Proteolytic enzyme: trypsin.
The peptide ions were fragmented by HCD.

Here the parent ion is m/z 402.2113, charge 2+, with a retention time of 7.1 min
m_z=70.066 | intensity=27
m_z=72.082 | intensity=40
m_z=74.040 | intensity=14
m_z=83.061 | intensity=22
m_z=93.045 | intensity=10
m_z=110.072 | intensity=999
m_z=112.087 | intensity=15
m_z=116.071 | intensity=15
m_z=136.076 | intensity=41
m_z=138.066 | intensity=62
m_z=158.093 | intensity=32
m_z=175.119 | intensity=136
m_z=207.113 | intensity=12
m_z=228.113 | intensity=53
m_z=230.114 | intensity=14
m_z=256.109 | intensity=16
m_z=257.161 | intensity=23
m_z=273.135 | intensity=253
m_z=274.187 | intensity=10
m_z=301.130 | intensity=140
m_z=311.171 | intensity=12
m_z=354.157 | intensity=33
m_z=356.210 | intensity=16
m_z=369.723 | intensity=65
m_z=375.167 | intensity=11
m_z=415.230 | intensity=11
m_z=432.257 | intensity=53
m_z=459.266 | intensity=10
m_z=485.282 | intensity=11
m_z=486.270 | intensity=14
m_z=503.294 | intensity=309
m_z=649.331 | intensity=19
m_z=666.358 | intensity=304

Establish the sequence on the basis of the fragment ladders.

Precursor m/z = 402.2113, charge = 2+, neutral mass = 802.408 Da.

y ladder from the C-terminus, baseline water + proton = 19.018:
y1 175.119: +156.101 = R
y2 274.187: +99.068 = V
y4 432.257: +158.070 = tentatively A + S, or G + T, order unknown
y5 503.294: +71.037 = A
y6 666.358: +163.064 = Y
Last y ion to MH+: 137.06 = H

The steps fix HYA[158.070 Da]VR, where a mass stands for residues that they leave open.

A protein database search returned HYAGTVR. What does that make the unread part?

Gap 158.070 -> GT (158.069)
Calculated mass 802.409 Da; observed 802.408 Da.

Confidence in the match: secure, 99%
Fragment ions:
imm(H)	110.072
y5	503.294
y6	666.358
a2	273.135
b2	301.130
y1	175.119
y4	432.257
imm(Y)	136.076
imm(V)	72.082
b3-H2O	354.157
y1-NH3	158.093
y2-NH3	257.161
y6-NH3	649.331
imm(R-NH3)	112.087
y5-NH3	486.270
internal AGT	230.114
y4-NH3	415.230
y5-H2O	485.282
y2	274.187